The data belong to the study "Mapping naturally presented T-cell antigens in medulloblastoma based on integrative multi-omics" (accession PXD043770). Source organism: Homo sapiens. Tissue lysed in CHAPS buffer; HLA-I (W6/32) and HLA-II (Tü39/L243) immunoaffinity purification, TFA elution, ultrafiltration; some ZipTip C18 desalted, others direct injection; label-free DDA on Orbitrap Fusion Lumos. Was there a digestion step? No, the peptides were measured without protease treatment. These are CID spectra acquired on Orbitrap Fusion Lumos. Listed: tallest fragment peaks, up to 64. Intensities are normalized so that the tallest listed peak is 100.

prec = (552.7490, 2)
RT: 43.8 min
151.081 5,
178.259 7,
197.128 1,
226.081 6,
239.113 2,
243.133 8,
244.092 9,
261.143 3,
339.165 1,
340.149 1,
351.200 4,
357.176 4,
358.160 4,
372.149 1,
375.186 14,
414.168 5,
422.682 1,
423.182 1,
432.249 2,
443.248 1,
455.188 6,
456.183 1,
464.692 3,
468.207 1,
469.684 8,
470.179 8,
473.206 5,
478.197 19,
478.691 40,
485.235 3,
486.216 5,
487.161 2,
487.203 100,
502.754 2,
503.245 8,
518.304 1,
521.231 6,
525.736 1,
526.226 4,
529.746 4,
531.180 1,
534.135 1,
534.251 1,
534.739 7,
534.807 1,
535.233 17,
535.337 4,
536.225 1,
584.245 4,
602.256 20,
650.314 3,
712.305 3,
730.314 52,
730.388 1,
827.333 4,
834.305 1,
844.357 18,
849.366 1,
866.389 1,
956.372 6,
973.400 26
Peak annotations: 226.081 int NE-H2O, 239.113 b2, 243.133 y2-H2O, 244.092 int NE, 261.143 y2, 357.176 y3-H2O, 358.160 y3-NH3, 372.149 int QNE, 375.186 y3, 414.168 b7-NH3 2+, 422.682 b7 2+, 455.188 b4, 478.197 b8-H2O 2+, 478.691 b8-NH3 2+, 485.235 y4-H2O, 486.216 y4-NH3, 487.203 b8 2+, 503.245 y4, 584.245 b5-H2O, 602.256 b5, 650.314 y5, 712.305 b6-H2O, 730.314 b6, 827.333 b7-NH3, 844.357 b7, 849.366 y7-NH3, 866.389 y7, 956.372 b8-NH3, 973.400 b8
Ranking:
#1 THDTFQNEL (0.99)
Modified residues: none; Monoisotopic mass: 1103.4884 Da; Explained intensity: 78%; Cleavages seen: 6 of 8; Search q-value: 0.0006; Species: Homo sapiens; Residues whose order the peaks leave open: T1-H2, D3-T4